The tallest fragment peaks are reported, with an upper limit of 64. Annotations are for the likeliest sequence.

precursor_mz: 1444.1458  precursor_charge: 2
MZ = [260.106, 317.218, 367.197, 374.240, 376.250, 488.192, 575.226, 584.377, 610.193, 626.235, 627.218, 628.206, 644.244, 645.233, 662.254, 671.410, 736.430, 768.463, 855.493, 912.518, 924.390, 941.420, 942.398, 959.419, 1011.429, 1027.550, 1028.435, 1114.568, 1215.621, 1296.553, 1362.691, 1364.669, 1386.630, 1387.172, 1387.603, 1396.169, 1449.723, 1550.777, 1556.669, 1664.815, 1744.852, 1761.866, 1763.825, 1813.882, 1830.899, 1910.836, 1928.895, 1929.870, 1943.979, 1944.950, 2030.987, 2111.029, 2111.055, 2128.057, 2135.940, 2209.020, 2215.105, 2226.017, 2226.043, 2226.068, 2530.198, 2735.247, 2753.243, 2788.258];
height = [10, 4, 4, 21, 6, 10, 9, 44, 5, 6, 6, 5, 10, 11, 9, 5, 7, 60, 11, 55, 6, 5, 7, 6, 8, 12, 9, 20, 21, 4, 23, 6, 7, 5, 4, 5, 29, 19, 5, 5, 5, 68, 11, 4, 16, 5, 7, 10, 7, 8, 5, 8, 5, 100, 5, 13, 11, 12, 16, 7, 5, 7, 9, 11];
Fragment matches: 317.218: y3 +GIK; 374.240: y4 +G; 584.377: y6 +PL; 671.410: y7 +S; 768.463: y8 +P; 855.493: y9 +S; 912.518: y10 +G; 1027.550: y11 +D; 1114.568: y12 +S; 1215.621: y13 +T; 1362.691: y14 +F; 1449.723: y15 +S; 1550.777: y16 +T; 1664.815: y17 +N; 1761.866: y18 +P; 2226.043: y22; 260.106: b2 +MQ; 488.192: b4 +NN; 575.226: b5 +S; 662.254: b6 +S; 959.419: b9 +PSI; 1744.852: y18-NH3; 1830.899: y19-H3PO4; 1910.836: y19-H2O; 1943.979: y20-H3PO4; 2030.987: y21-H3PO4; 2128.057: y22-H3PO4; 2209.020: y22-NH3; 2215.105: y23-H3PO4; 2530.198: y26-H3PO4; 644.244: b6-H2O; 645.233: b6-NH3; 941.420: b9-H2O; 942.398: b9-NH3
Proposed peptides:
1. MQNNSSPSIS[Phospho]PNTSFTSDGSPSPLGGIK 99%
Modifications: phosphorylation on S10
Formula: C117H188N33O48PS
Calculated mass: 2886.2743 Da
Share of listed intensity explained: 76%
From protein: 5'-3' exoribonuclease 2 (XRN2, Q9H0D6)
Protein positions: 466-493
Taxon: Homo sapiens
Precursor neutral mass: 2886.277 Da

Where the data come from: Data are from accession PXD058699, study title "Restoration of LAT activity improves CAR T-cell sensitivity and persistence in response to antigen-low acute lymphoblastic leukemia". The sample material stems from Homo sapiens. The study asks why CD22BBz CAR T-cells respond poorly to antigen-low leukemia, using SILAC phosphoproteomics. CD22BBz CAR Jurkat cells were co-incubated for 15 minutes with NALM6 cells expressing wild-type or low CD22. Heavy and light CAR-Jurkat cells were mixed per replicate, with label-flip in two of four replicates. Digested with trypsin. Mass spectrometer: Q Exactive HF-X. The peak lists were processed by MaxQuant, which moves fragments of known charge to their 1+ m/z.